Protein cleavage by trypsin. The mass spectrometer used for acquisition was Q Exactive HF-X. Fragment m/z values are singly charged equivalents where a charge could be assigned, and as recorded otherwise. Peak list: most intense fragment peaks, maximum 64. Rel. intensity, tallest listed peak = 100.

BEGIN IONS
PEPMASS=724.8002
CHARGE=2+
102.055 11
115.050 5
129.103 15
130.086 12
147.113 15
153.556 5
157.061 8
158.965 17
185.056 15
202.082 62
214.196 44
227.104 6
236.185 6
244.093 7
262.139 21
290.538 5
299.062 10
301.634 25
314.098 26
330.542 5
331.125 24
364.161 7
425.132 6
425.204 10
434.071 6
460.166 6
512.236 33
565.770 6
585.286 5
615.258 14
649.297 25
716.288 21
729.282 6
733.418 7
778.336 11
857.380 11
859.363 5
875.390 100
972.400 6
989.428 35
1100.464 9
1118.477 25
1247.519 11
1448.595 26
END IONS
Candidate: SNEENPEHSYDK (0.99)
Modifications: none
Share of listed intensity explained: 77%
Backbone bonds with an ion: 10 of 11
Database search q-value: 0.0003
Observed mass: 1447.586 Da
Peak assignments: y7 875.390, b2 202.082, y8 989.428, y4 512.236, b3-NH3 314.098, precursor 1448.595, y5 649.297, y9 1118.477, b3 331.125, precursor-NH3++ 716.288, y2 262.139, y1-H2O 129.103, y1 147.113, b2-NH3 185.056, y10-H2O++ 615.258, y1-NH3 130.086, y10 1247.519, y7-H2O 857.380, y6 778.336, immonium E 102.055, y3 425.204, y9-H2O 1100.464, internal-NE 244.093, internal-PEH 364.161, b4 460.166, y8-NH3 972.400, internal-PE 227.104, internal-PEHSYD 729.282